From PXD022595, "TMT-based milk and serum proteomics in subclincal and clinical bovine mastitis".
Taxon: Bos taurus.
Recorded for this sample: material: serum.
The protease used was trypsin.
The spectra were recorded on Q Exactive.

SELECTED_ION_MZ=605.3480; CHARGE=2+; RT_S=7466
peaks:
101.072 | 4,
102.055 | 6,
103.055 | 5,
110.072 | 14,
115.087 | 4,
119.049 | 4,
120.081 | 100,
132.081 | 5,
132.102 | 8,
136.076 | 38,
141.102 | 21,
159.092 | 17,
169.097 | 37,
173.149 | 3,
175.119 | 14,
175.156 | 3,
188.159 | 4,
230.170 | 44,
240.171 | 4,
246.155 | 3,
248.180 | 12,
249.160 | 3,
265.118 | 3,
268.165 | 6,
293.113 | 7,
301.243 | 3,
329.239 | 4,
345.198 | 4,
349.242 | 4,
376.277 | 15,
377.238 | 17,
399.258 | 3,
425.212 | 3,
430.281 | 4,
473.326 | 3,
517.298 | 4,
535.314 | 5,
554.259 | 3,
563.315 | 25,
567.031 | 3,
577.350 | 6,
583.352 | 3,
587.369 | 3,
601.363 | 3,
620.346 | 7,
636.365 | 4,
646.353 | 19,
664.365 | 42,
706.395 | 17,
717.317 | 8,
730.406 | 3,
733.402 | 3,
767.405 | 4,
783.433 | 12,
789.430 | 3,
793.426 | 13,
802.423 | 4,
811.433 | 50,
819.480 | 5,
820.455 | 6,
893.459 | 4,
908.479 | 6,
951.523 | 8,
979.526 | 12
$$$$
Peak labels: 132.102 [y1]; 399.258 [y4]; 377.238 [b1]; 563.315 [b2]; 664.365 [b3]; 811.433 [b4]; 908.479 [b5]; 979.526 [b6]; 646.353 [b3-H2O]; 793.426 [b4-H2O]; 349.242 [a1]; 636.365 [a3]; 783.433 [a4]; 951.523 [a6]; 141.102 [int PA-CO]; 169.097 [int PA]; 268.165 [int PAV]; 120.081 [imm F]; 159.092 [imm W]; 230.170 [cleaved tag]
Candidate peptides:
1) [+229.1629]-FWTFPAVL - near certain
Calculated mass: 1208.6797 Da; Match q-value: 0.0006; Stretches of unproven order: none